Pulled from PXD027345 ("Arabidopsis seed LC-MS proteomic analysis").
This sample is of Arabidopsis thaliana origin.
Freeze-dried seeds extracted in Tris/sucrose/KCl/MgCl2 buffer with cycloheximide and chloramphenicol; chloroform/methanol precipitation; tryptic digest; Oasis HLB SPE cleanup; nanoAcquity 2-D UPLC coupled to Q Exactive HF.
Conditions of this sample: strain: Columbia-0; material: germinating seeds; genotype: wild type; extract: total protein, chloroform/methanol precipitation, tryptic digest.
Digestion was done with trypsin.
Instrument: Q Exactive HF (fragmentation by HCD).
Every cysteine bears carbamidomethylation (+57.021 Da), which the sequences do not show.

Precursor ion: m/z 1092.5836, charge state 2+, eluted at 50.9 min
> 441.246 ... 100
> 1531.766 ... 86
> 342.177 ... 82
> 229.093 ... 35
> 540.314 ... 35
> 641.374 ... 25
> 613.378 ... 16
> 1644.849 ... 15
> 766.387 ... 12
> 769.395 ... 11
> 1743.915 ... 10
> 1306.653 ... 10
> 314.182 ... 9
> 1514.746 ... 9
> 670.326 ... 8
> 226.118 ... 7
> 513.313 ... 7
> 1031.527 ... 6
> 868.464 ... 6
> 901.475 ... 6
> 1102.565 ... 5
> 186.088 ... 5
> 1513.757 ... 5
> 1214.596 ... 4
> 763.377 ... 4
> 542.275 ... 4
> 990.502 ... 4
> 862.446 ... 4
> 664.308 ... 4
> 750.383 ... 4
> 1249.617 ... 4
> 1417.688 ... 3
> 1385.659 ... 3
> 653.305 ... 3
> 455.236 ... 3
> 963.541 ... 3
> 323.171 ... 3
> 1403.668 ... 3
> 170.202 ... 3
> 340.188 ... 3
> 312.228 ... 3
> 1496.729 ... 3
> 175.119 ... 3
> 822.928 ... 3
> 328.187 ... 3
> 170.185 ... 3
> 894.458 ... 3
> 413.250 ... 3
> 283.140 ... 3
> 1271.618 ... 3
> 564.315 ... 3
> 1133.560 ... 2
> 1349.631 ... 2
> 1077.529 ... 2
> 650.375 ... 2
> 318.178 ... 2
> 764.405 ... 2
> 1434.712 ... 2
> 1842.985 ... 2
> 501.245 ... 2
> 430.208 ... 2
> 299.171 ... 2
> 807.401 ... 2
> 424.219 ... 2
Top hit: [+43.0058]-GQLVVIPQGFAYVVQSHGNK
Assignment confidence: 90%
Mods: carbamylation on the N-terminus; Calculated mass: 2183.1487 Da; Bonds covered: 14 of 19; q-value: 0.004; Precursor neutral mass: 2183.153 Da; Order not shown by the fragments: G1-Q2, G9-F10, Q15-S16, G18-K20
Fragment matches:
- 318.178: y3
- 455.236: y4
- 670.326: y6
- 769.395: y7
- 868.464: y8
- 1031.527: y9
- 1102.565: y10
- 1306.653: y12
- 1434.712: y13
- 1531.766: y14
- 766.387: y14^2+
- 1644.849: y15
- 822.928: y15^2+
- 1743.915: y16
- 1842.985: y17
- 229.093: b2
- 342.177: b3
- 441.246: b4
- 540.314: b5
- 653.305: y6-NH3
- 1417.688: y13-NH3
- 1513.757: y14-H2O
- 1514.746: y14-NH3
- 424.219: b4-NH3
- 314.182: a3
- 413.250: a4
- 186.088: int QG
- 226.118: int PQ
- 283.140: int PQG
- 312.228: int LVV
- 430.208: int PQGF
- 501.245: int PQGFA
- 664.308: int PQGFAY